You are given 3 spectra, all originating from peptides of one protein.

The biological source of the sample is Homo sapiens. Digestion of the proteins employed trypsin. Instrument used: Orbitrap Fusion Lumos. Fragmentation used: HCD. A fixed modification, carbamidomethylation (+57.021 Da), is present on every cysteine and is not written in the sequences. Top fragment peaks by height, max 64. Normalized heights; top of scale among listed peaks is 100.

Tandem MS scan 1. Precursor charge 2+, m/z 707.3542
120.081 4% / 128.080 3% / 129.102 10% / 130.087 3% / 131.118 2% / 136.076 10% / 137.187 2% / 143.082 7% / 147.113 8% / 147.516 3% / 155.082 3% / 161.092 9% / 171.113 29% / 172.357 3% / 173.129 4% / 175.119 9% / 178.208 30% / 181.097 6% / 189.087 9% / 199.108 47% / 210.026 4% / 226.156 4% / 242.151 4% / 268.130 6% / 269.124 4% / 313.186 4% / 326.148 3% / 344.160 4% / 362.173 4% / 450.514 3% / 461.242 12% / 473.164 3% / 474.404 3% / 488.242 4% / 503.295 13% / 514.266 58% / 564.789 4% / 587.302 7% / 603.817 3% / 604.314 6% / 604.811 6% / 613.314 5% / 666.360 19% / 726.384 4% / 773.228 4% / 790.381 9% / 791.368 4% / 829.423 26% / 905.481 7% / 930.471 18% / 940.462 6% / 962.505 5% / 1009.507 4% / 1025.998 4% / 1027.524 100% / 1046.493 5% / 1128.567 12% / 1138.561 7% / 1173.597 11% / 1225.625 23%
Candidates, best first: {"STPTPTYYGSLAR": "firm"}
Explained peaks:
| m/z | ion |
|---|---|
| 175.119 | y_1 |
| 503.295 | y_5 |
| 666.360 | y_6 |
| 829.423 | y_7 |
| 930.471 | y_8 |
| 1027.524 | y_9 |
| 514.266 | y_9^2 |
| 1128.567 | y_10 |
| 564.789 | y_10^2 |
| 1225.625 | y_11 |
| 613.314 | y_11^2 |
| 189.087 | b_2 |
| 1009.507 | y_9-H2O |
| 604.314 | y_11-H2O^2 |
| 268.130 | b_3-H2O |
| 161.092 | a_2 |
| 171.113 | int. TP-CO |
| 181.097 | int. TP-H2O |
| 199.108 | int. TP |
| 344.160 | int. PTY-H2O |
| 362.173 | int. PTY |
| 136.076 | immonium Y |
| 604.811 | y_11-H2O^2 13C |

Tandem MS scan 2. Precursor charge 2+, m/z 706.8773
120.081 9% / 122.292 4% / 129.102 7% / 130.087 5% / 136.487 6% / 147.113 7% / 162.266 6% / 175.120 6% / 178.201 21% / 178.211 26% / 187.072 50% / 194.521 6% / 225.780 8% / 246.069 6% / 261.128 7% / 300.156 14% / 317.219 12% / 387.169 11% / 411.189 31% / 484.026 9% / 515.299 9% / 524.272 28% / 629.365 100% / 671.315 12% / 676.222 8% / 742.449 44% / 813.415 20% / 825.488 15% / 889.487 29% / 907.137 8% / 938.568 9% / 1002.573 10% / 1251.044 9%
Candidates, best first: {"[Gln->pyro-Glu]-QLGELM[Oxidation]LPSQGLK": "firm"}
Explained peaks:
| m/z | ion |
|---|---|
| 147.113 | y_1 |
| 317.219 | y_3 |
| 629.365 | y_6 |
| 742.449 | y_7 |
| 889.487 | y_8 |
| 1002.573 | y_9 |
| 411.189 | b_4 |
| 524.272 | b_5 |
| 671.315 | b_6 |
| 129.102 | y_1-H2O |
| 130.087 | y_1-NH3 |
| 825.488 | y_8-CH4SO |
| 938.568 | y_9-CH4SO |
| 187.072 | int. GE |
| 261.128 | int. LM[Oxidation] |
| 300.156 | int. LGE |

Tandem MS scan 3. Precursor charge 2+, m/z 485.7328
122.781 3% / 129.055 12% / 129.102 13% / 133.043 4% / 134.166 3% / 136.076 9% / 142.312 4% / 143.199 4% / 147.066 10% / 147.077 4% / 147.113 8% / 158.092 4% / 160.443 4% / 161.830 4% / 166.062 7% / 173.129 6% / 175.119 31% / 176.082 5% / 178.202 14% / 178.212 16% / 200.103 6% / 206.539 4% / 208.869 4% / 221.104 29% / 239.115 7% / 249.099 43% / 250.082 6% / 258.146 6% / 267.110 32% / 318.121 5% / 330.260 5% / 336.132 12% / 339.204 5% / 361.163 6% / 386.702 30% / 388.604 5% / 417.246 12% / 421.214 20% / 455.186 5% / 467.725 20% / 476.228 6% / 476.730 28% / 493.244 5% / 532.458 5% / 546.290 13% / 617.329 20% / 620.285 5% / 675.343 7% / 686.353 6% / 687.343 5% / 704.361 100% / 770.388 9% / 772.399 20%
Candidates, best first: {"EHSAELER": "firm"}
Explained peaks:
| m/z | ion |
|---|---|
| 175.119 | y_1 |
| 417.246 | y_3 |
| 546.290 | y_4 |
| 617.329 | y_5 |
| 704.361 | y_6 |
| 421.214 | y_7^2 |
| 267.110 | b_2 |
| 158.092 | y_1-NH3 |
| 686.353 | y_6-H2O |
| 249.099 | b_2-H2O |
| 336.132 | b_3-H2O |
| 239.115 | a_2 |
| 476.730 | prec-H2O^2 |

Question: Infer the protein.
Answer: Centrosomal protein of 164 kDa (CEP164, Q9UPV0).

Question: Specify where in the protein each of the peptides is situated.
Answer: QLGELMLPSQGLK (178-190), EHSAELER (769-776), STPTPTYYGSLAR (1308-1320).

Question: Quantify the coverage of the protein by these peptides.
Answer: The peptides include 34 of the 1460 residues of the protein (2%).